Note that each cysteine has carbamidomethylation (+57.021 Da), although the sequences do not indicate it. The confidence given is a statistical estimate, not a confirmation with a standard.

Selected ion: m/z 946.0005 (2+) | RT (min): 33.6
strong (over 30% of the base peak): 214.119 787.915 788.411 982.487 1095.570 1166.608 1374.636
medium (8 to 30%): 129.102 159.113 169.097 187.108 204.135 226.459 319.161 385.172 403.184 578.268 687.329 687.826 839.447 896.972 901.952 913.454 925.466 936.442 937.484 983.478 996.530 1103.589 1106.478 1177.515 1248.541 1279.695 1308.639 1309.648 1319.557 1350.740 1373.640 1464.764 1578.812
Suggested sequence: VNVNGGAIAIGHPIGMSGAR
Chance of being right: 99%
PTMs: none; Calculated mass: 1889.9894 Da; Explained intensity: 49%; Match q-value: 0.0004; Precursor neutral mass: 1889.986 Da
Fragment annotation: 578.268 [y6+], 788.411 [y8+], 925.466 [y9+], 982.487 [y10+], 1095.570 [y11+], 1166.608 [y12+], 1279.695 [y13+], 1350.740 [y14+], 1464.764 [y16+], 1578.812 [y17+], 839.447 [y18++], 214.119 [b2+], 1103.589 [b12+], 937.484 [precursor-NH3++]

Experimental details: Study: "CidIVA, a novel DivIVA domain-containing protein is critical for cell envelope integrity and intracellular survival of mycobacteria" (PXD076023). Conditions of this sample: organism: Mycobacterium smegmatis; material: cell lysate immunoprecipitate; treatment: anti-FLAG pull-down; time: 12 h growth. The peptides come from proteins digested with trypsin. Recorded with HCD fragmentation (instrument: orbitrap).